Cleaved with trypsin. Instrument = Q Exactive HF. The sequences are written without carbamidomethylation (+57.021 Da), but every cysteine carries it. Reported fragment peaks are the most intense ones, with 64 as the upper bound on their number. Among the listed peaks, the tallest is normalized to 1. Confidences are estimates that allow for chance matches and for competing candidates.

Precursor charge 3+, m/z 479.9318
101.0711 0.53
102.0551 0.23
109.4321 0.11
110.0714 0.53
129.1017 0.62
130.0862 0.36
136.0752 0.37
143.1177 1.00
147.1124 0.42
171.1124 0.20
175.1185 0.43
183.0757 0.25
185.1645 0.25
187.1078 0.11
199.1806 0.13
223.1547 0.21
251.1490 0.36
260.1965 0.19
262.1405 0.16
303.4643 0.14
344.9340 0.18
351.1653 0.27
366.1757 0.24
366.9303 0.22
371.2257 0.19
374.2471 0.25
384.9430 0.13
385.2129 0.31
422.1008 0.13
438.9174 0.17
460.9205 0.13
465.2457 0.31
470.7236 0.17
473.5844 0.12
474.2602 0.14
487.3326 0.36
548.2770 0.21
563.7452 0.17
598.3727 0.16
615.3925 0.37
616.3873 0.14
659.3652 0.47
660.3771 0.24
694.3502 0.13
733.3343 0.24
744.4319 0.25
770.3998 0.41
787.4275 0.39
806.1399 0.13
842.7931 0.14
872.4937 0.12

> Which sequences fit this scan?
HLDVTQEQLAKR
Assignment confidence: 99%
Lower-ranked matches: none

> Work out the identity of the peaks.
101.0711 immonium Q, 102.0551 immonium E, 110.0714 immonium H, 175.1185 y1, 223.1547 a2, 251.1490 b2, 366.1757 b3, 374.2471 y3, 465.2457 b4, 474.2602 parent-NH3+++, 487.3326 y4, 548.2770 b5-H2O, 615.3925 y5, 694.3502 b6, 744.4319 y6, 872.4937 y7

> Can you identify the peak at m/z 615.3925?
m/z 615.3925: y5, the last 5 residues (QLAKR), charge 1+.

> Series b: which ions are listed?
b2, b3, b4 and b6.